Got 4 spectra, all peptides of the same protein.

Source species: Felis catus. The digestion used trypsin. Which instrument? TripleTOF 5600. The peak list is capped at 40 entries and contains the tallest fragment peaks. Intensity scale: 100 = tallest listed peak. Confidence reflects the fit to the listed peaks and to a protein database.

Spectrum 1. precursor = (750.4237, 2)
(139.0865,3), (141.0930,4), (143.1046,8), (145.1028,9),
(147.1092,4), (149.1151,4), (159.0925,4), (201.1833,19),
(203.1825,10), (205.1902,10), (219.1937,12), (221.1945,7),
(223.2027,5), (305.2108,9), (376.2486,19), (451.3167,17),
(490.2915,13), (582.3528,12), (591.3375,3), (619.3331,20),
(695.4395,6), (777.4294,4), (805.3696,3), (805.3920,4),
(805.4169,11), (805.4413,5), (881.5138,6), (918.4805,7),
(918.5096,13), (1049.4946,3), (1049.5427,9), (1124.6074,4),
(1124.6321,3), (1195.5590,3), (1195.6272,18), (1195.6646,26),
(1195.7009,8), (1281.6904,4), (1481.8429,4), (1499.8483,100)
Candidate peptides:
1. [+304.2054]-ANEWLMK[+304.2054]	99%
Labelled peaks: y1 451.3167, y2 582.3528, y3 695.4395, y4 881.5138, y6 1124.6074, b1 376.2486, b2 490.2915, b3 619.3331, b4 805.4169, b5 918.5096, b6 1049.5427, a3 591.3375, parent 1499.8483, immonium W 159.0925, intact tag 305.2108

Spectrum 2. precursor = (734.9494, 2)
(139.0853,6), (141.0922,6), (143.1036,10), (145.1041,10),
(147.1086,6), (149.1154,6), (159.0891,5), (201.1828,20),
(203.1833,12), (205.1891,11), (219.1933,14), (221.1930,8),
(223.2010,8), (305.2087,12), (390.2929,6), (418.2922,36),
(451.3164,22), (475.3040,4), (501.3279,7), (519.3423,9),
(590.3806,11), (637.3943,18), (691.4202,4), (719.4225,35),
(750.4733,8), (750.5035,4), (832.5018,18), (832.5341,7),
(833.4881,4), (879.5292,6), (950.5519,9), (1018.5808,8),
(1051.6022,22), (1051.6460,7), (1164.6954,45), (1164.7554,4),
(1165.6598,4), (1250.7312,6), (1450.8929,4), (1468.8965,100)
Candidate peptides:
1. [+304.2054]-LTAEIWK[+304.2054]	99%
Labelled peaks: y1 451.3164, y2 637.3943, y3 750.4733, y4 879.5292, y5 950.5519, y6 1051.6022, b1 418.2922, b2 519.3423, b3 590.3806, b4 719.4225, b5 832.5018, b6 1018.5808, b2-H2O 501.3279, a1 390.2929, a4 691.4202, parent 1468.8965, immonium W 159.0891, intact tag 305.2087

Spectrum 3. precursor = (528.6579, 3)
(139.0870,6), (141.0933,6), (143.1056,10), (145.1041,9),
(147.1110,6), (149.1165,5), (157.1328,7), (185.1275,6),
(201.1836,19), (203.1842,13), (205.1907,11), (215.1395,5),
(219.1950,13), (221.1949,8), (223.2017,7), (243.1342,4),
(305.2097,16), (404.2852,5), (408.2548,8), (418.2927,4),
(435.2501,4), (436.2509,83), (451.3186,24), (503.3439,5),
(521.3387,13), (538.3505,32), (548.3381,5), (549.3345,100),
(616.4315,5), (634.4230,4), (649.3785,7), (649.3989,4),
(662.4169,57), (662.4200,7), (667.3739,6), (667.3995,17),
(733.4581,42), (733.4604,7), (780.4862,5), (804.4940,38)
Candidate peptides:
1. [+304.2054]-MIIAALESK[+304.2054]	99%
Labelled peaks: y1 451.3186, y2 538.3505, y3 667.3995, b1 436.2509, b2 549.3345, b3 662.4200, b4 733.4581, b5 804.4940, y3-H2O 649.3785, a1 408.2548, a2 521.3387, a3 634.4230, int(IA-CO) 157.1328, int(IA) 185.1275, int(LE-CO) 215.1395, int(LE) 243.1342, intact tag 305.2097

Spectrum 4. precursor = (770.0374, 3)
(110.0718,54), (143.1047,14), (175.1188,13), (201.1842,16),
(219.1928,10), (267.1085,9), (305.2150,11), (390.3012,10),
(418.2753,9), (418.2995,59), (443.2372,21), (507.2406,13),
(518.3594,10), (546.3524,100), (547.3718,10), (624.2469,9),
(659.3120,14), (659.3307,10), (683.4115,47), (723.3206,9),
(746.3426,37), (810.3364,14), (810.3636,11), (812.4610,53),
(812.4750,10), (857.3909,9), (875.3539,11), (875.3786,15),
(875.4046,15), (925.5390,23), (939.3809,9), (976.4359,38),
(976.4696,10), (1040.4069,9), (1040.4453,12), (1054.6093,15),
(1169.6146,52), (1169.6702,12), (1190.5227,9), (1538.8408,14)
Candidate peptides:
1. [+304.2054]-LQHELEDVTESSEAM[+15.9949]NR	99%
Labelled peaks: y1 175.1188, y4 507.2406, y6 723.3206, y7 810.3364, y8 939.3809, y9 1040.4453, b1 418.2995, b2 546.3524, b3 683.4115, b4 812.4610, b5 925.5390, b7 1169.6146, y4-CH4SO 443.2372, y6-CH4SO 659.3120, y7-CH4SO 746.3426, y9-CH4SO 976.4359, y11-CH4SO 1190.5227, a1 390.3012, a2 518.3594, int(HE) 267.1085, immonium H 110.0718, intact tag 305.2150

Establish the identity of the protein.
Myosin heavy chain 14 (MYH14, A0ABI8A7B1).